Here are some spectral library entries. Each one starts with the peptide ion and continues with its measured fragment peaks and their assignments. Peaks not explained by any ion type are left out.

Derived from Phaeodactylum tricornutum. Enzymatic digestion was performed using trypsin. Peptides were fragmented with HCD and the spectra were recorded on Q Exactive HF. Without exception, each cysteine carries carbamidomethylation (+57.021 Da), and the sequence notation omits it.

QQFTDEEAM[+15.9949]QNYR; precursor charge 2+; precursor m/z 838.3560
101.071 17 a1+
120.081 100 immonium F
175.119 24 y1+
217.082 13 internal TD
221.129 16 internal FT-CO
231.114 13 internal FT-H2O
239.114 61 b2-H2O+
240.097 64 b2-NH3+
245.077 6 internal DE
249.123 14 internal FT
257.124 28 b2+
321.155 5 y2-NH3+
338.182 17 y2+
346.139 11 internal FTD-H2O
364.151 7 internal FTD
386.183 14 b3-H2O+
387.165 20 b3-NH3+
404.192 8 b3+
435.198 7 y3-NH3+
452.227 17 y3+
488.216 14 b4-NH3+
563.259 9 y4-NH3+
580.282 22 y4+
602.254 15 b5-H2O+
663.318 19 y5-CH4SO+
727.322 13 y5+
734.358 44 y6-CH4SO+
798.356 28 y6+
863.399 33 y7-CH4SO+
910.379 5 y7-NH3+
927.397 14 y7+
992.442 40 y8-CH4SO+
1056.438 12 y8+
1107.468 35 y9-CH4SO+
1171.469 13 y9+
1208.514 41 y10-CH4SO+
1272.516 11 y10+
1355.587 53 y11-CH4SO+
1419.578 9 y11+
Certainty: 0.99

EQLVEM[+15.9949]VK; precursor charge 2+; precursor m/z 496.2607
102.056 33 a1+
129.102 100 y1-H2O+
130.087 42 y1-NH3+
147.113 81 y1+
240.098 81 b2-H2O+
246.181 28 y2+
258.108 26 b2+
329.217 21 y3-CH4SO+
353.181 19 b3-H2O+
376.155 20 internal VEM[+15.9949]
393.216 29 y3+
458.262 36 y4-CH4SO+
504.247 19 y4-H2O+
522.260 58 y4+
557.330 45 y5-CH4SO+
604.302 17 y5-NH3+
621.324 46 y5+
670.412 44 y6-CH4SO+
734.410 23 y6+
Certainty: 0.99

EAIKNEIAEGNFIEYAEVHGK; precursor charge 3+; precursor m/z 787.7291
102.056 14 a1+
110.072 13 immonium H
120.081 99 immonium F
129.103 100 y1-H2O+
130.086 33 y1-NH3+
136.076 95 immonium Y
147.113 72 y1+
173.092 28 a2+
186.123 10 y2-H2O+
201.087 31 b2+
204.134 12 y2+
285.156 9 y5++
314.170 11 b3+
341.192 52 y3+
440.263 10 y4+
640.341 16 y6+
773.379 10 y14-H2O++
803.402 11 y7+
914.439 11 y8-H2O+
932.442 40 y8+
Certainty: 0.99